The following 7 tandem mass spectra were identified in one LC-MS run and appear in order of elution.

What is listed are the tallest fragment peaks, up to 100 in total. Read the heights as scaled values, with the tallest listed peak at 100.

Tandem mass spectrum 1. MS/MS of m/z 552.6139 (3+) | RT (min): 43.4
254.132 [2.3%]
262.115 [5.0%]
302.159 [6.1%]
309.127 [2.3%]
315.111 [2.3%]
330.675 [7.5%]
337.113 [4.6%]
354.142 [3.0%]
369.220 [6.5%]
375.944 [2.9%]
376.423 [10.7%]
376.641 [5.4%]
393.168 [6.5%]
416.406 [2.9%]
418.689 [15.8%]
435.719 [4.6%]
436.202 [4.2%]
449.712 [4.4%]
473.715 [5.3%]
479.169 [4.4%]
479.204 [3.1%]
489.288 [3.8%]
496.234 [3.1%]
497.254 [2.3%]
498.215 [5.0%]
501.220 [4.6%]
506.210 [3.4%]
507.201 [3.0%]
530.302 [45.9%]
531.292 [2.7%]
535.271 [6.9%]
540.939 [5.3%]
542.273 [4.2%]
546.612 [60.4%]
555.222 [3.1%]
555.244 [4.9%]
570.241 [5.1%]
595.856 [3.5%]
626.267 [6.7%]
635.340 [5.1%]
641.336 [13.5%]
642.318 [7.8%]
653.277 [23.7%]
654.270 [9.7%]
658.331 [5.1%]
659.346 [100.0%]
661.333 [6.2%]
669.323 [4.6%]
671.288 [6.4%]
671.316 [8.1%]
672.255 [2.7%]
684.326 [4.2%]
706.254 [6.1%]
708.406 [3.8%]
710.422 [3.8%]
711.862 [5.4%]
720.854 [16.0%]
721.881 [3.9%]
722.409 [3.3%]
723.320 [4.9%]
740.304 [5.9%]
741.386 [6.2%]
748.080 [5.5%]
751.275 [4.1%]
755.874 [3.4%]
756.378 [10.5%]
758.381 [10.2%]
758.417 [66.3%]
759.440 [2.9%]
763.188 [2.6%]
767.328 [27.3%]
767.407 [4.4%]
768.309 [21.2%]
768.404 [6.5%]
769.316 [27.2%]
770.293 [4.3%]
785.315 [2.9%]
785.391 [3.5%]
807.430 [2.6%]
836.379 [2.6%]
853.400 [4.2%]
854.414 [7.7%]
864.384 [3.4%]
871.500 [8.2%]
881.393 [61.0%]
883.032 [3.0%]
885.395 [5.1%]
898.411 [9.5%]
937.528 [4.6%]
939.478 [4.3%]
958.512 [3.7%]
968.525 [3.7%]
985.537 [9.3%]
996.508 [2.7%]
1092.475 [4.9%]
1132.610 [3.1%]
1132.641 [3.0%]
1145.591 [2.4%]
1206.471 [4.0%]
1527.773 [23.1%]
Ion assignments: 530.302 -> y4; 659.346 -> y5 +E; 758.417 -> y6 +V; 871.500 -> y7 +I; 985.537 -> y8 +N; 1132.610 -> y9 +F; 635.340 -> y10^2+ +H; 1527.773 -> y13 +SGN; 671.288 -> b6; 393.168 -> b7^2+ +N; 898.411 -> b8 +I; 449.712 -> b8^2+; 641.336 -> y5-18; 642.318 -> y5-17; 741.386 -> y6-17; 968.525 -> y8-17; 711.862 -> y12-18^2+; 755.874 -> y13-17^2+; 506.210 -> b5-18; 507.201 -> b5-17; 653.277 -> b6-18; 654.270 -> b6-17; 767.328 -> b7-18; 768.309 -> b7-17; 881.393 -> b8-17; 555.244 -> b10-17^2+; 546.612 -> precursor-18^3+
Candidate sequences: {"QSGNHFNIVENQLR": "confident"}
Chemical formula: C70H110N24O23
Cleavages seen: 8 of 13
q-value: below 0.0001
Source protein: Triosephosphate isomerase (tpiA, A5FE44)
Order not shown by the fragments: S2-N4, N11-R14

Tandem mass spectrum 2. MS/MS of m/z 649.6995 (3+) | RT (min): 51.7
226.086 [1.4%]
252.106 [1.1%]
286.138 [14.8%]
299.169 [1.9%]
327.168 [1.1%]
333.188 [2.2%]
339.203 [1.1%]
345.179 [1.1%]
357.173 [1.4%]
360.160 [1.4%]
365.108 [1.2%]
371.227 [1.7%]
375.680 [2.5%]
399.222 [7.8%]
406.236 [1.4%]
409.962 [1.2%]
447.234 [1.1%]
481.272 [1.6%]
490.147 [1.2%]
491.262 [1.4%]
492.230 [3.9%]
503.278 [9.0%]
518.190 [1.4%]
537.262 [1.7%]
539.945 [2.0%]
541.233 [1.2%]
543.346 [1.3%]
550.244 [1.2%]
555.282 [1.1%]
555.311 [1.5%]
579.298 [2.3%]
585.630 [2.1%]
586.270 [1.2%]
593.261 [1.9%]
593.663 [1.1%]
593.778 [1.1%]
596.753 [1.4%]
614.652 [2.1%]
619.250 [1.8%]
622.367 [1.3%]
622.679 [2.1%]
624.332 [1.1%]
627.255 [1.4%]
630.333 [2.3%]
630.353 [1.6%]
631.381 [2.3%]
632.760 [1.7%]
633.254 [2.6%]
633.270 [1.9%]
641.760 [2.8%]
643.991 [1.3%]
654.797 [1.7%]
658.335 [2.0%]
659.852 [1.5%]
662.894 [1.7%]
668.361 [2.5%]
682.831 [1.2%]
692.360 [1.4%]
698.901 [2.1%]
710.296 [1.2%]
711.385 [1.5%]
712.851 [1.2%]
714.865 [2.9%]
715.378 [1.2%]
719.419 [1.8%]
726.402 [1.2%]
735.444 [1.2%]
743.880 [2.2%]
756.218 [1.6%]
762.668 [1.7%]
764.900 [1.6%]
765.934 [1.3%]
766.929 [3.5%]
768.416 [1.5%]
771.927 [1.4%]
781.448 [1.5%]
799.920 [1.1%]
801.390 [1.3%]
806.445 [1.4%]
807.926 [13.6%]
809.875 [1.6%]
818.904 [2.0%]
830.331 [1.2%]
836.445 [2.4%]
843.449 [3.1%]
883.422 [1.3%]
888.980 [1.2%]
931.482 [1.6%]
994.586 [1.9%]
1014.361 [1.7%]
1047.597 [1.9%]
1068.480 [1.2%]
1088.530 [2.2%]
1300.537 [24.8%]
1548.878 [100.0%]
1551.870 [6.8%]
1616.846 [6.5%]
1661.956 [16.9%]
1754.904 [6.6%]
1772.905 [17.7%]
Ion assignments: 406.236 -> y4; 503.278 -> y5 +P; 631.381 -> y6 +K; 994.586 -> y9 +IIH; 726.402 -> y14^2+; 1548.878 -> y15 +P; 1661.956 -> y16 +L; 286.138 -> b3 +GEV; 399.222 -> b4 +L; 624.332 -> b7 +PGA; 765.934 -> y15-18^2+; 806.445 -> b9-18; 371.227 -> a4; 339.203 -> internal-LPGA; 357.173 -> internal-PTGT
Candidate sequences: {"GEVLPGATVEIIHKPTGTK": "probable"}
Chemical formula: C87H147N23O27
Cleavages seen: 8 of 18
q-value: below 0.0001
Source protein: TonB-dependent transporter Oar-like beta-barrel domain-containing protein (Fjoh_3841, A5FD66)
Order not shown by the fragments: G1-V3, G6-A7, T8-E10, I11-H13, T16-K19

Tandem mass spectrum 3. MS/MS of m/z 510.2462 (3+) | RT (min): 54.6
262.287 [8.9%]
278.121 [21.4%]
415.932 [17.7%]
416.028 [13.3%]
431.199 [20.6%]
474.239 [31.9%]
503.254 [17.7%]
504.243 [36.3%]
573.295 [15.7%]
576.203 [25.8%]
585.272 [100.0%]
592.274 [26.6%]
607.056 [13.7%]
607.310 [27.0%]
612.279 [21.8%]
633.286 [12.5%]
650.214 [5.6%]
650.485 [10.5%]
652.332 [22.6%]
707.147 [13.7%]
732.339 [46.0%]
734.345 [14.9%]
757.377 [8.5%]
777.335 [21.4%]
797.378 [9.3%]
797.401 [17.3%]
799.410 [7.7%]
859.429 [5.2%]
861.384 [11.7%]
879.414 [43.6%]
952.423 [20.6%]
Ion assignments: 503.254 -> y4; 797.401 -> y6 +FF; 585.272 -> b5; 732.339 -> b6 +F; 879.414 -> b7 +F; 592.274 -> y9-18^2+; 861.384 -> b7-18; 431.199 -> b7-18^2+; 504.243 -> precursor-18^3+
Candidate sequences: {"NRGEQFFFVNDR": "probable"}
Chemical formula: C68H97N21O20
Cleavages seen: 4 of 11
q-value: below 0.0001
Source protein: DNA mismatch repair protein MutL (mutL, A5FNH2)
Order not shown by the fragments: N1-Q5, V9-R12

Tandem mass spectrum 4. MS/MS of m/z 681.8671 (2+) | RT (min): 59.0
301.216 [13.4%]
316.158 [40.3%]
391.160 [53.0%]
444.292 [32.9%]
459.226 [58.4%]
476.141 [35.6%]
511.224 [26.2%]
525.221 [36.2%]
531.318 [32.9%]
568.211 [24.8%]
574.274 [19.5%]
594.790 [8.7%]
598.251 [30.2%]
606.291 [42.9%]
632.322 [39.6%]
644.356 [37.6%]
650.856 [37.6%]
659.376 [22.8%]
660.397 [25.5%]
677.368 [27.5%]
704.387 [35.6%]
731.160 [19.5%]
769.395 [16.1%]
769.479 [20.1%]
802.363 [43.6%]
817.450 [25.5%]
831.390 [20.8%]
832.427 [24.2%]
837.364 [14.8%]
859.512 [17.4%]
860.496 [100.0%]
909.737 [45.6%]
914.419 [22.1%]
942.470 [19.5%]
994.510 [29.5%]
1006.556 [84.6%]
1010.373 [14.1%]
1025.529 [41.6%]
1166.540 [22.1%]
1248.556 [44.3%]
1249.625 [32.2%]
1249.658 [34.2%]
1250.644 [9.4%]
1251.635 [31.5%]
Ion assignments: 444.292 -> y4; 531.318 -> y5 +S; 659.376 -> y6 +Q; 1006.556 -> y9 +FSI; 1249.658 -> y11 +NE; 832.427 -> b7
Candidate sequences: {"INEFSIQSPSLK": "probable"}
Chemical formula: C61H99N15O20
Cleavages seen: 5 of 11
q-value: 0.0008
Order not shown by the fragments: N2-E3, F4-I6, P9-K12

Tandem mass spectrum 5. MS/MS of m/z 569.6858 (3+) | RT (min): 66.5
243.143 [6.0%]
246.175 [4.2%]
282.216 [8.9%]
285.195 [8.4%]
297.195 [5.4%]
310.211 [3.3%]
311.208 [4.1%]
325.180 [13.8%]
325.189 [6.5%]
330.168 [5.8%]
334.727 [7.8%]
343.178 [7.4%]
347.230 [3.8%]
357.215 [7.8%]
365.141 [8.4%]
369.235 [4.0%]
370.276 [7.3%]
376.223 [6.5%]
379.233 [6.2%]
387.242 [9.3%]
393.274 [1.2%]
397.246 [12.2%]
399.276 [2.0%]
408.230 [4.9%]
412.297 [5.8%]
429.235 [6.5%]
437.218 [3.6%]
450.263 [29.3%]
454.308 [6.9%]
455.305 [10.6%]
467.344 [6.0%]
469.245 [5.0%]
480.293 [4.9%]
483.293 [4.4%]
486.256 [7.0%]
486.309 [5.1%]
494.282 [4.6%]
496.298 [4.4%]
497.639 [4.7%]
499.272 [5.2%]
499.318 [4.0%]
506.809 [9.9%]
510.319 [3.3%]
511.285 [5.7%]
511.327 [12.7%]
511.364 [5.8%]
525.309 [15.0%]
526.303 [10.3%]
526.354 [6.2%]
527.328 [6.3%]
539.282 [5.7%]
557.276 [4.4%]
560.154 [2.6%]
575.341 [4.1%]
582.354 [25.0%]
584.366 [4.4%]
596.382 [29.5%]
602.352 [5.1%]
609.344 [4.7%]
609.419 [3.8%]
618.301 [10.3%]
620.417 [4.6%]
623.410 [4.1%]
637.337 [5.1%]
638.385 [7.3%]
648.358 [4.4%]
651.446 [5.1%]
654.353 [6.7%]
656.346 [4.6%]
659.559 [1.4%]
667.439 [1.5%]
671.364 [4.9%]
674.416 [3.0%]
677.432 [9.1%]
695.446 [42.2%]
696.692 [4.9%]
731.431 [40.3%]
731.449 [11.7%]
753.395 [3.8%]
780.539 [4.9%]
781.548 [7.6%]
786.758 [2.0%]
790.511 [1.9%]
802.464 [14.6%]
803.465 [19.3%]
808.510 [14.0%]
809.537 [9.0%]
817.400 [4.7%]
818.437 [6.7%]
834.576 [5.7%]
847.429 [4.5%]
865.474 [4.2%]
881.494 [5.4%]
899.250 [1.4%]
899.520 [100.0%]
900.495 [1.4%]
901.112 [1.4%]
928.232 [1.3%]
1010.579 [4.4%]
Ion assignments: 575.341 -> y5; 674.416 -> y6 +V; 731.431 -> y7 +G; 802.464 -> y8 +A; 899.520 -> y9 +P; 450.263 -> y9^2+; 506.809 -> y10^2+ +I; 483.293 -> b5; 596.382 -> b6 +I; 695.446 -> b7 +V; 357.215 -> y3-18; 677.432 -> b7-18; 790.511 -> b8-18; 310.211 -> internal-PIV; 325.189 -> internal-PAGV; 330.168 -> internal-TVE; 397.246 -> internal-SPIV; 429.235 -> internal-VTVE
Candidate sequences: {"IGKSPIVIPAGVTVEVK": "confident"}
Chemical formula: C79H139N19O22
Cleavages seen: 8 of 16
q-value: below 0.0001
Source protein: Large ribosomal subunit protein uL6 (rplF, A5FN06)
Order not shown by the fragments: I1-P5, T13-K17

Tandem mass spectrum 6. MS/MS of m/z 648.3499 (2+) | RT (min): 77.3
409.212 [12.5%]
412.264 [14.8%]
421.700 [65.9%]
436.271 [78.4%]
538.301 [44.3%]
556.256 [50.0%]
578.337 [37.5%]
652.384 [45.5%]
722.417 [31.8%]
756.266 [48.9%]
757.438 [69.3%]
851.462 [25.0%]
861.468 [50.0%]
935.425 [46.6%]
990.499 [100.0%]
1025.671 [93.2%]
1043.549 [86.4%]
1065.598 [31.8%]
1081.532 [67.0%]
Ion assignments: 538.301 -> y4; 722.417 -> y6 +AL; 851.462 -> y7 +E; 1065.598 -> y9 +LT; 556.256 -> b5-18
Candidate sequences: {"ETLTEALPFFK": "probable"}
Chemical formula: C62H94N12O18
Cleavages seen: 4 of 10
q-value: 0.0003
Source protein: histidine kinase (Fjoh_4845, A5FAC3)
Order not shown by the fragments: E1-T2, L3-T4, A6-L7, P8-K11

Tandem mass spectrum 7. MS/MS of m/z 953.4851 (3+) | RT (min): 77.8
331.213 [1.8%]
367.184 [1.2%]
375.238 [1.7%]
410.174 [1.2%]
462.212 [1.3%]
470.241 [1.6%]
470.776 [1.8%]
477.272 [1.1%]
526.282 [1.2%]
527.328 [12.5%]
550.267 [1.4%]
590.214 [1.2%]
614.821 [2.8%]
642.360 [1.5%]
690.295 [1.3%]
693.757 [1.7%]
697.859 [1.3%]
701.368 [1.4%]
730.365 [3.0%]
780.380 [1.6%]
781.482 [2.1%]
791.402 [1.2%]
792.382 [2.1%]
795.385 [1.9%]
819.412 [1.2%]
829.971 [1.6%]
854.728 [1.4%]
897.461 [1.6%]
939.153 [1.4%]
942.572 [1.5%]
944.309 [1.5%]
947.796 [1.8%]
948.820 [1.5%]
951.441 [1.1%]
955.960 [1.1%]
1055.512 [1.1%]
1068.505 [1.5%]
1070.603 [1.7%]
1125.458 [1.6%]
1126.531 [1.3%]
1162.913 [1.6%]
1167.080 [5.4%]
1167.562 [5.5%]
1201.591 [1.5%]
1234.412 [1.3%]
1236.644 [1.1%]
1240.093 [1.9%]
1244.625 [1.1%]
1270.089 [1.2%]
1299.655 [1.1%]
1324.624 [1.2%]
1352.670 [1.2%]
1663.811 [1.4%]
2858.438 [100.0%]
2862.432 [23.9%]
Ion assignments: 331.213 -> y3 +VGR; 527.328 -> y5 +PV; 642.360 -> y6 +D; 470.776 -> y9^2+ +GKL; 1167.080 -> y21^2+; 526.282 -> b5; 614.821 -> b11^2+; 795.385 -> b14^2+ +TEM; 951.441 -> b17-17^2+; 947.796 -> precursor-17^3+; 2858.438 -> precursor
Candidate sequences: {"TPVLDNFGRDLTEMAEEGKLDPVVGR": "probable"}
Chemical formula: C123H200N34O42S
Cleavages seen: 7 of 25
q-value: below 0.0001
Order not shown by the fragments: T1-D5, N6-L11, T12-M14, A15-E17, G18-L20, P22-V23, V24-R26

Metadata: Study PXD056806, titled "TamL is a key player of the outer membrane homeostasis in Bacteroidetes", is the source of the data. Organism: Flavobacterium johnsoniae. The study asks what the TamA-like lipoprotein TamL does in the Bacteroidota Flavobacterium johnsoniae, using an IPTG-controlled TamL depletion strain. Cells were grown with IPTG (TamL expressed) or without it (TamL depleted), and outer membrane fractions and outer membrane vesicles were compared by label-free proteomics, with lipidomics and pull-downs as further analyses. Peptides were produced with trypsin as the protease. The instrument was timsTOF Pro.